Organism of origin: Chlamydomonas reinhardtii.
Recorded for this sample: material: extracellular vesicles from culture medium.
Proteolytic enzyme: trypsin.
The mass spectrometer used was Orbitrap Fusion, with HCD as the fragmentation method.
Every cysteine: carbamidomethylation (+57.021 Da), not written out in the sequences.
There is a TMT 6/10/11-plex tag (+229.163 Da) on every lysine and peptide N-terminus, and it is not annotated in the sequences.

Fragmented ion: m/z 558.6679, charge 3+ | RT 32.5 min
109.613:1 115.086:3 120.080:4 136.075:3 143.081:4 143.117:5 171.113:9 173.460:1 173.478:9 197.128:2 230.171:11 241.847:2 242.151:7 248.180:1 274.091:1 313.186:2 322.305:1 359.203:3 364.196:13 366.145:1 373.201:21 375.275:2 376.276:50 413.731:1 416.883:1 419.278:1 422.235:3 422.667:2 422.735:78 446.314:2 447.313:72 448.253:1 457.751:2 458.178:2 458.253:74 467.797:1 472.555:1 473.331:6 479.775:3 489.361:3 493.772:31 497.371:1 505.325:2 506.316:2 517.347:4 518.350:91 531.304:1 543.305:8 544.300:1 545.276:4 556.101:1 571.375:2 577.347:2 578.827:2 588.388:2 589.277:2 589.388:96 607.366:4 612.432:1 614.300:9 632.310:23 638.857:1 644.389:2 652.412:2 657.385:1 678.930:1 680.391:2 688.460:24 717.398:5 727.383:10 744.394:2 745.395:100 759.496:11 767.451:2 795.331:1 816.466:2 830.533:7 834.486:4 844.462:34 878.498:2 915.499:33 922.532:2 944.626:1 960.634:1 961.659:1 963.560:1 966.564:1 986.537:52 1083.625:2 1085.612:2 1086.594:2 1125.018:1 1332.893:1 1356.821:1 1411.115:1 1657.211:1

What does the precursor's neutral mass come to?
By the relation M = (m/z − 1.00728) × 3, M is 1672.982 Da.

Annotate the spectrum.
376.276 y1
447.313 y2
518.350 y3
589.388 y4
688.460 y5
759.496 y6
830.533 y7
545.276 b3
632.310 b4
745.395 b5
844.462 b6
915.499 b7
986.537 b8
1085.612 b9
571.375 y4-H2O
614.300 b4-H2O
727.383 b5-H2O
717.398 a5
816.466 a6
115.086 int AA-CO
143.081 int AA
143.117 int VA-CO
171.113 int VA
242.151 int VAA
313.186 int AAVA
230.171 cleaved tag

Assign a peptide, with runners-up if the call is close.
DAESLVAAVAAAK
Estimated confidence: near certain, 99%

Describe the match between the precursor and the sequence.
Theory gives m/z 558.6661; the error is then +3.2 ppm.

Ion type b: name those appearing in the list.
b3, b4, b5, b6, b7, b8 and b9.

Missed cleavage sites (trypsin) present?
Missed sites: 0.